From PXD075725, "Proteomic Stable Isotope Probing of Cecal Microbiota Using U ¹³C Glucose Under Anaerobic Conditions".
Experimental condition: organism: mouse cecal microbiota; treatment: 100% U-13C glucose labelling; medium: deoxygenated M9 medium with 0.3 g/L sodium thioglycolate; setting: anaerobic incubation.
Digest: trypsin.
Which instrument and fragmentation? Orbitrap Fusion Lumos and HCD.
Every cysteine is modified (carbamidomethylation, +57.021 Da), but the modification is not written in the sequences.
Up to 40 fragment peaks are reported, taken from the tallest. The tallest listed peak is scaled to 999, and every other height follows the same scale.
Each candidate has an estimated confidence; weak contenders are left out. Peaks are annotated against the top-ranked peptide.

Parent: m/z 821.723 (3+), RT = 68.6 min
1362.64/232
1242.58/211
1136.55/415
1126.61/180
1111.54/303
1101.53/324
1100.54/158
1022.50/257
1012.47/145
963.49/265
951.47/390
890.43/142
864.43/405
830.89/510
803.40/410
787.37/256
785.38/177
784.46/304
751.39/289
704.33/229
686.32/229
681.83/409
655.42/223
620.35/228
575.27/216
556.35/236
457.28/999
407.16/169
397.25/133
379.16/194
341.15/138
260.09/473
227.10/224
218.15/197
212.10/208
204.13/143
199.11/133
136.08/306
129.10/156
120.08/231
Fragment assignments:
218.15 y_2
620.35 y_6
751.39 y_7
951.47 y_9
1022.50 y_10
1136.55 y_11
1362.64 y_13
681.83 y_13 2+
787.37 y_15 2+
830.89 y_16 2+
260.09 b_3
407.16 b_4
704.33 b_7
803.40 b_8
890.43 b_9
1101.53 b_11
129.10 y_1-H2O
686.32 b_7-H2O
785.38 b_8-H2O
379.16 a_4
199.11 PT internal
212.10 PN internal
227.10 PE internal
341.15 NPE internal
397.25 PTVV internal
120.08 immonium F
Hits:
* SGDFPTVVSPNPENAEAMSMAIAK - near certain, 99%
Modified residues: none
Molecular formula: C105H167N27O37S2
Explained intensity: 62%
Bond coverage: 12 of 23
Residues whose order the peaks leave open: S1-D3, P5-V7, P10-N11, P12-E13, E16-A17, S19-I22, A23-K24